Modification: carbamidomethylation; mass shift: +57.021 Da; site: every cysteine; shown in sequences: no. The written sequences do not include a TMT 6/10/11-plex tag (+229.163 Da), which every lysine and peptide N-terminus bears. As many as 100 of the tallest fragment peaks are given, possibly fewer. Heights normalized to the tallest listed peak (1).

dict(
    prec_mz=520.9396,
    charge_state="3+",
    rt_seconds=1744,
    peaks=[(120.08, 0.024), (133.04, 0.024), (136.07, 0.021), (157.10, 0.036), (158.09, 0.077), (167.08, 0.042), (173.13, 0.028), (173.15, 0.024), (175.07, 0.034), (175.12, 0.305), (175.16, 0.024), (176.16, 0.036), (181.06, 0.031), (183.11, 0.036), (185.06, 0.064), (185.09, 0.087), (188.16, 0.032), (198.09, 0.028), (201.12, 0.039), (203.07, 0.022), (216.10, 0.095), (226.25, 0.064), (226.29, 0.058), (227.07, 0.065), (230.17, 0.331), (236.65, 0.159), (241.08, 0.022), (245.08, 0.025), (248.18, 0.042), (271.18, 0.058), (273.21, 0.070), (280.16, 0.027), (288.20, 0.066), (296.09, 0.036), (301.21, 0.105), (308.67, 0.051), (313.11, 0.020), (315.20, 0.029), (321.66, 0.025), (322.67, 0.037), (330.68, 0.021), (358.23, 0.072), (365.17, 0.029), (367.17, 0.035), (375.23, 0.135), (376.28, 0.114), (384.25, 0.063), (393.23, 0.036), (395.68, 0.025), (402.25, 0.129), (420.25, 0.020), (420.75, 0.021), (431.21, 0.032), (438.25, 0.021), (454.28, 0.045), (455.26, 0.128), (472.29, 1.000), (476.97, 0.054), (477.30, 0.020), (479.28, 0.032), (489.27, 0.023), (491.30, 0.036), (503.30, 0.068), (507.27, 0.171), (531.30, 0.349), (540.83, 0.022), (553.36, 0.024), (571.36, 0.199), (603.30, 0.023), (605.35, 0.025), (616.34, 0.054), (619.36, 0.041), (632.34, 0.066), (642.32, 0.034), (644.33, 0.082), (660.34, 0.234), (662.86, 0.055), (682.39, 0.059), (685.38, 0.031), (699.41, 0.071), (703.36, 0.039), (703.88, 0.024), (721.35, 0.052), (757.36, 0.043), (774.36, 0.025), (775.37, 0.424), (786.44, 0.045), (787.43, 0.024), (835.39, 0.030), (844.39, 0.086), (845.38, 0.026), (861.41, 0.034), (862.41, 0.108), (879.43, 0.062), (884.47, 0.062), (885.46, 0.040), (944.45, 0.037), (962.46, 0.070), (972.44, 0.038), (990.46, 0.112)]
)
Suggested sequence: ATEEDSQVPSIR
Match probability: 0.99
Not ruled out: none in contention
Matched intensity: 69% | Cleavages seen: 11 of 11 | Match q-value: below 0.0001 | From protein: Polypeptide N-acetylgalactosaminyltransferase 1 (GALNT1, Q10472) | Protein positions: 527-538 | Taxon: Homo sapiens | Measured neutral mass: 1559.797 Da | Residues the ladder does not order: none
Interpreted peaks:
internal PS-CO: 157.10
y1-NH3: 158.09
internal PS-H2O: 167.08
internal SI-CO: 173.13
internal DS-CO: 175.07
y1: 175.12
internal SI-H2O: 183.11
internal DS-H2O: 185.06
internal PS: 185.09
internal SQ-H2O: 198.09
internal SI: 201.12
internal DS: 203.07
internal SQ: 216.10
internal ED-H2O: 227.07
whole tag: 230.17
y4^2+: 236.65
internal ED: 245.08
y2-NH3: 271.18
a1: 273.21
y2: 288.20
b1: 301.21
y3: 375.23
b2: 402.25
y4-H2O: 454.28
y4-NH3: 455.26
y4: 472.29
a3: 503.30
b3: 531.30
y5: 571.36
a4: 632.34
b4-H2O: 642.32
b4: 660.34
y6-NH3: 682.39
y6: 699.41
b5: 775.37
y7: 786.44
b6-H2O: 844.39
b6: 862.41
a7: 962.46
b7-H2O: 972.44
b7: 990.46

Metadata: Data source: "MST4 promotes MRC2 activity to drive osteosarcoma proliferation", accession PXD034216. Sample from Homo sapiens. Sample details: strain: SaOS-2; material: osteosarcoma cells; tmt mix: MST4 overexpression and empty vector control, three replicates each. Cleaved with trypsin. Acquisition: HCD on Orbitrap Fusion.